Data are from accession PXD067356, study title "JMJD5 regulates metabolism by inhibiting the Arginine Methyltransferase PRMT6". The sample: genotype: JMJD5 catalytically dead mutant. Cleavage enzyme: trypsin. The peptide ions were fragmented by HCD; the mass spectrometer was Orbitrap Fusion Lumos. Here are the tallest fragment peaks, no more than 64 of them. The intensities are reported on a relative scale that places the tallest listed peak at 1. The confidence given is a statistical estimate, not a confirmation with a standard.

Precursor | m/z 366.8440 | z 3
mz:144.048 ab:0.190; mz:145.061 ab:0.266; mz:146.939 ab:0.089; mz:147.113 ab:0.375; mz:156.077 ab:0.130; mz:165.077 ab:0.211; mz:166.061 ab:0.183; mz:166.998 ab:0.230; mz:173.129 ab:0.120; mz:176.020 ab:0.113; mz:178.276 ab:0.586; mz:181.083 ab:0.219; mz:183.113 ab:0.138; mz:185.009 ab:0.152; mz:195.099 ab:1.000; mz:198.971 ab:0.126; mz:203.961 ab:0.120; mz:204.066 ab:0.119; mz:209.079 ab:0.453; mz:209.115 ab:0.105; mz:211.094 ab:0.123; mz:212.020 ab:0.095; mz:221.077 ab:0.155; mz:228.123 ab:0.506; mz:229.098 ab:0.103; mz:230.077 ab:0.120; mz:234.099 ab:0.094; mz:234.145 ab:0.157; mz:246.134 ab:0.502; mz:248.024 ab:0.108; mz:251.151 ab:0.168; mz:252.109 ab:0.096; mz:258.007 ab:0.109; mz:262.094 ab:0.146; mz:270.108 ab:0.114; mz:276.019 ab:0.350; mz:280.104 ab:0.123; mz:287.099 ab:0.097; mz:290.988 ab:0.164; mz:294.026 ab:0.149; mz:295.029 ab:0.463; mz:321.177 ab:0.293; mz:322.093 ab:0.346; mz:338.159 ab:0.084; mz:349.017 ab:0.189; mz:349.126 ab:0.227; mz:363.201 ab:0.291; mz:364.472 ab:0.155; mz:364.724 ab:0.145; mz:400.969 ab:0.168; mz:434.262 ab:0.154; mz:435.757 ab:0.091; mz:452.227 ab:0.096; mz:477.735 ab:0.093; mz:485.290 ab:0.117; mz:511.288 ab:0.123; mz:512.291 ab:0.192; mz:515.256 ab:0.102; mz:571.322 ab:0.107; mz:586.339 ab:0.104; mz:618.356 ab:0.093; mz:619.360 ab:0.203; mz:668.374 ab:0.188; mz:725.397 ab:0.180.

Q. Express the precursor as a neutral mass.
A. 1097.510 Da, found by subtracting 1.00728 from the m/z and multiplying the difference by 3.

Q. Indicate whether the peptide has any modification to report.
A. No, nothing to report.

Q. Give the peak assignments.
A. 147.11: y1; 234.15: y2; 321.18: y3; 434.26: y4; 571.32: y5; 668.37: y6; 725.40: y7; 363.20: y7++; 477.74: y10++; 145.06: b2

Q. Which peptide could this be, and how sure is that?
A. SGGGDGPHISSK
Assignment confidence: 0.99

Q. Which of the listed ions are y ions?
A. y1, y2, y3, y4, y5, y6, y7 and y10.

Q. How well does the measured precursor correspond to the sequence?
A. Compared with the calculated m/z (366.8440), the error amounts to 0.0 ppm.